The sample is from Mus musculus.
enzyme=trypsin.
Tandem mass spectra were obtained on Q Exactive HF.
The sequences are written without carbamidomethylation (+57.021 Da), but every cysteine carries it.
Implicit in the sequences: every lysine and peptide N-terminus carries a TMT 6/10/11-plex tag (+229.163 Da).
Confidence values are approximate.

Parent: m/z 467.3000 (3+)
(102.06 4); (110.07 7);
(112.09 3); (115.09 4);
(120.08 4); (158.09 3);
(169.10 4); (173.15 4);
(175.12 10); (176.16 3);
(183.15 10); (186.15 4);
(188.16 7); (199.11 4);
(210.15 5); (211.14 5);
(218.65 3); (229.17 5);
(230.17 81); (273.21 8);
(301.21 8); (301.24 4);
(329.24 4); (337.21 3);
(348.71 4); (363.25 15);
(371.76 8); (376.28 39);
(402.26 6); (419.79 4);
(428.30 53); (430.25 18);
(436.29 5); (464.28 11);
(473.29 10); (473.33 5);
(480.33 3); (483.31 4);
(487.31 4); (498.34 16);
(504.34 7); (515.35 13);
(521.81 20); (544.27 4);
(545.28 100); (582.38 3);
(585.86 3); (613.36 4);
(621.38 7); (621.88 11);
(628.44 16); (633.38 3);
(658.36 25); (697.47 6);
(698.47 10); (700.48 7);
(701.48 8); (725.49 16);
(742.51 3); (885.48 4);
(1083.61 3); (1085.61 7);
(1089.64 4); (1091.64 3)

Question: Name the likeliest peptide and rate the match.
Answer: AEDLPLRK
Match confidence: 90%
Not ruled out: none found

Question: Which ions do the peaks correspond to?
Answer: imm E 102.06; imm R-NH3 112.09; LP-CO internal 183.15; LP internal 211.14; whole tag 230.17; a(1) 273.21; b(1) 301.21; y(4)-NH3^2 363.25; y(4)^2 371.76; y(1) 376.28; a(2) 402.26; y(5)-NH3^2 419.79; y(5)^2 428.30; b(2) 430.25; LPLR internal 480.33; y(2)-NH3 515.35; b(3) 545.28; y(3)-NH3 628.44; b(4) 658.36; y(4)-NH3 725.49; y(4) 742.51

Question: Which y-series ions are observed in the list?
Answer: y1, y4 and y5.

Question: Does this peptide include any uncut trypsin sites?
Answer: n = 1; after R7.